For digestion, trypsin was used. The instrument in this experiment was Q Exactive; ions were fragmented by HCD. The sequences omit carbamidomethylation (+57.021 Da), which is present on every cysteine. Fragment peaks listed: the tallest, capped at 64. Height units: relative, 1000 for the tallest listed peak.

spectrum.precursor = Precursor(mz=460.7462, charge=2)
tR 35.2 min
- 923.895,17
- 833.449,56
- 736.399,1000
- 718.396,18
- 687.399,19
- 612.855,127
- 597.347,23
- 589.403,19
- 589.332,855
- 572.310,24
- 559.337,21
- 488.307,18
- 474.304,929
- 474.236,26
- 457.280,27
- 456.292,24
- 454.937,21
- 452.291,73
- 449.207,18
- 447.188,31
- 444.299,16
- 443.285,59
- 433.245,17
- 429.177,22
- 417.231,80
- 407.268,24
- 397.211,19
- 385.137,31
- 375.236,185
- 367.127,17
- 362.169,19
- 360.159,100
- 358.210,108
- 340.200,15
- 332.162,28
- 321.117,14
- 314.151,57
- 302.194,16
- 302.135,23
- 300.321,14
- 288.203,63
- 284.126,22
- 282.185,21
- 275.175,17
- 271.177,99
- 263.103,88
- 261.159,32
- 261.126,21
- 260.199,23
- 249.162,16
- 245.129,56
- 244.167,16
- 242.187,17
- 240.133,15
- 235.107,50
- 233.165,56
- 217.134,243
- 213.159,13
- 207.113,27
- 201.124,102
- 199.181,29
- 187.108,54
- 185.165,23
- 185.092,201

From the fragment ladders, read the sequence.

At charge 2+, a precursor m/z of 460.7462 gives a neutral mass of 919.478 Da.

We read the y series from the C-terminus, starting from water plus a proton (19.018):
y2 288.203: +269.185 = perhaps L/I + R (order unknown)
y3 375.236: +87.033 = S
y4 474.304: +99.068 = V
y5 589.332: +115.028 = D
y6 736.399: +147.067 = F
y7 833.449: +97.050 = P
Last y ion to MH+: 87.04 = S

We read the b series from the N-terminus, starting from a proton (1.007):
b2 185.092: +184.085 = perhaps P + S (order unknown)
b3 332.162: +147.070 = F
b4 447.188: +115.026 = D

Sequence with mass gaps: SPFDVS{269.185}.

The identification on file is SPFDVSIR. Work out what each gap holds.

IR accounts for the 269.185 gap (calc. 269.185).
The whole peptide comes to 919.476 Da, against 919.478 measured.

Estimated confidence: near certain
Fragment ions: 736.399: y6, 474.304: y4, 589.332: y5, 217.134: internal PF-CO, 185.092: b2, 375.236: y3, 358.210: y3-NH3, 201.124: internal SI, 360.159: internal PFD, 271.177: y2-NH3, 263.103: internal FD, 417.231: y7++, 288.203: y2, 314.151: b3-H2O, 245.129: internal PF, 833.449: y7, 187.108: internal VS, 235.107: internal FD-CO, 447.188: b4, 332.162: b3, 457.280: y4-NH3, 572.310: y5-NH3, 456.292: y4-H2O, 302.135: internal DVS, 429.177: b4-H2O, 284.126: internal DVS-H2O, 362.169: internal FDV, 449.207: internal FDVS, 718.396: y6-H2O